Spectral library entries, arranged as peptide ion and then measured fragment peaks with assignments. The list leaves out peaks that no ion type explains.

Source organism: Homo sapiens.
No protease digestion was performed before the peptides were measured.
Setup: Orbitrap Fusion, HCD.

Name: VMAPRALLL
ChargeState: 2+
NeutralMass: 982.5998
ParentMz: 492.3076
Mass       INTENSITY  ion
--------------------------------
86.096     89         immonium L/I
104.053    15         immonium M
132.102    45         y1+
203.122    100        a2+
231.116    74         b2+
245.186    15         y2+
302.154    19         b3+
325.199    6          internal APR
377.254    5          y7++
598.352    4          a6+
626.345    5          b6+
682.462    51         y6+
711.433    8          a7+
739.430    13         b7+
753.498    93         y7+
852.512    7          b8+
884.537    6          y8+
Probability correct: 99%

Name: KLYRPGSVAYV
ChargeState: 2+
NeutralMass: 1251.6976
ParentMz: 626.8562
Mass       INTENSITY  ion
--------------------------------
118.086    7          y1+
136.075    100        immonium Y
207.113    14         internal AY-CO
224.103    3          internal PGS-H2O
235.108    8          internal AY
242.113    4          internal PGS
242.186    3          b2+
281.150    27         y2+
320.172    2          internal YR
401.732    3          b7++
412.219    3          internal PGSVA
433.255    3          internal LYR
442.754    3          b8-NH3++
451.266    8          b8++
478.273    4          b9-NH3++
486.785    37         b9++
544.324    4          b4-NH3+
561.351    15         b4+
568.317    27         b10++
618.346    8          parent-NH3++
692.364    4          y7+
774.459    5          a7+
784.447    9          b7-H2O+
785.438    5          b7-NH3+
802.457    10         b7+
848.463    4          y8+
873.530    33         a8+
884.501    4          b8-NH3+
901.526    22         b8+
944.568    48         a9+
955.537    7          b9-NH3+
972.563    77         b9+
1011.525   31         y9+
1107.630   11         a10+
1124.610   22         y10+
1135.624   14         b10+
Probability correct: 99%

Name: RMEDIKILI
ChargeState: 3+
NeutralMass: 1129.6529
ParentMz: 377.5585
Mass       INTENSITY  ion
--------------------------------
84.044     2          immonium E-H2O
84.081     27         immonium K-NH3
86.096     100        immonium L/I
88.039     2          immonium D
102.055    3          immonium E
112.087    3          immonium R-NH3
132.102    27         y1+
227.175    2          y2-H2O+
242.186    2          internal IK
245.186    2          y2+
260.154    3          a2+
271.122    2          b2-NH3+
288.149    7          b2+
355.270    6          internal IKI
387.202    1          b6++
389.197    4          a3+
400.165    3          b3-NH3+
417.192    8          b3+
434.739    19         b7-H2O++
443.745    28         b7++
468.355    1          y4-H2O+
486.365    8          y4+
491.282    2          b8-H2O++
500.287    38         b8++
514.208    2          b4-H2O+
515.192    8          b4-NH3+
532.219    48         b4+
599.449    2          y5+
627.293    1          b5-H2O+
645.302    19         b5+
755.386    1          b6-H2O+
756.374    1          b6-NH3+
773.396    17         b6+
858.486    2          a7+
886.480    5          b7+
Probability correct: 99%